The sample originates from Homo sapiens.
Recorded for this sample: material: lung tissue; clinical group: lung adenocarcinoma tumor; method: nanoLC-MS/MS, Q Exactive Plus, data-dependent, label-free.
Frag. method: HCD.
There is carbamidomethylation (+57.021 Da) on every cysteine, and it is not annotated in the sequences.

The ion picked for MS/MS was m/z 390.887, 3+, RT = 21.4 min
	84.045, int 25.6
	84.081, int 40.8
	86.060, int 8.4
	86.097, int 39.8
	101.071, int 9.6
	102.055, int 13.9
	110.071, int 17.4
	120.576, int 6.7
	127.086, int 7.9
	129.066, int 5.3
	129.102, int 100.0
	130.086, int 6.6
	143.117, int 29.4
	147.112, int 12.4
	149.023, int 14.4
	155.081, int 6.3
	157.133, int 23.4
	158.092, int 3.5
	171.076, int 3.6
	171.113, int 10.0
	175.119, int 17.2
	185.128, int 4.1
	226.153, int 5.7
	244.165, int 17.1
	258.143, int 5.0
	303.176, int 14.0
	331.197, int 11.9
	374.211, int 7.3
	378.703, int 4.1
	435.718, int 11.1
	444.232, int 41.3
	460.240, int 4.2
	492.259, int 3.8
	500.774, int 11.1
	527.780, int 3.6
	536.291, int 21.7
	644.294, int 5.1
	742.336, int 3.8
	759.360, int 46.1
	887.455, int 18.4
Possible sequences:
1. VAIKGNQESPK 99%
Mods: none
Bond coverage: 8 of 10
Source protein: Fibronectin (FN1, P02751)
Residues: 1067-1077
Species: Homo sapiens
Order taken from the database: G5-Q7
Fragment assignments: Imm-E-H2O at 84.045 | Imm-K-NH3 at 84.081 | Imm-L/I at 86.097 | Imm-Q at 101.071 | Imm-E at 102.055 | y1-H2O at 129.102 | y1-NH3 at 130.086 | a2 at 143.117 | y1 at 147.112 | int. AI-CO at 157.133 | b2 at 171.113 | int. AI at 185.128 | b5-H2O²⁺ at 226.153 | y2 at 244.165 | y3 at 331.197 | y8-NH3²⁺ at 435.718 | y8²⁺ at 444.232 | y4 at 460.240 | y9-NH3²⁺ at 492.259 | y9²⁺ at 500.774 | y10-NH3²⁺ at 527.780 | y10²⁺ at 536.291 | y7-NH3 at 742.336 | y7 at 759.360 | y8 at 887.455